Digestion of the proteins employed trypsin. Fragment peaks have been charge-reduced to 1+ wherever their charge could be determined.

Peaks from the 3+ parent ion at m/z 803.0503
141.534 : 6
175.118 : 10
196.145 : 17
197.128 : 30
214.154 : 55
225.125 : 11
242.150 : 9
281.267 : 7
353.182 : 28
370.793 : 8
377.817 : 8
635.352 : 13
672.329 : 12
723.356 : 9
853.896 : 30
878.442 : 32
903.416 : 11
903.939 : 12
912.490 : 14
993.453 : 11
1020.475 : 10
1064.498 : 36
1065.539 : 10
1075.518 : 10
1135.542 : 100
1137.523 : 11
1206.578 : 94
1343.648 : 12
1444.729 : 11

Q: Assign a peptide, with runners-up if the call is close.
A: QIQMTVFDTHAAADQDEFLAR - almost certain

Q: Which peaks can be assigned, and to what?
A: y10 at 1135.542, y11 at 1206.578, a2 at 214.154, b9 at 1064.498, y7 at 878.442, y15(2+) at 853.896, b3-NH3 at 353.182, y5 at 635.352, b12(2+) at 672.329, b12 at 1343.648, y8 at 993.453, b2-NH3 at 225.125, y16(2+) at 903.416, y1 at 175.118, b2 at 242.150

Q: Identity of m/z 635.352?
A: The ion y5 accounts for m/z 635.352: the last 5 residues (EFLAR), charge 1+.

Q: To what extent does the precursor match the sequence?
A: Against the calculated m/z of 803.0497, the error is +0.7 ppm.

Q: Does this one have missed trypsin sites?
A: Count: 0.

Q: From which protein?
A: Protein diaphanous isoform X1 (LOC113502281, A0A7E5WFW2, Trichoplusia ni), residues 333 to 353.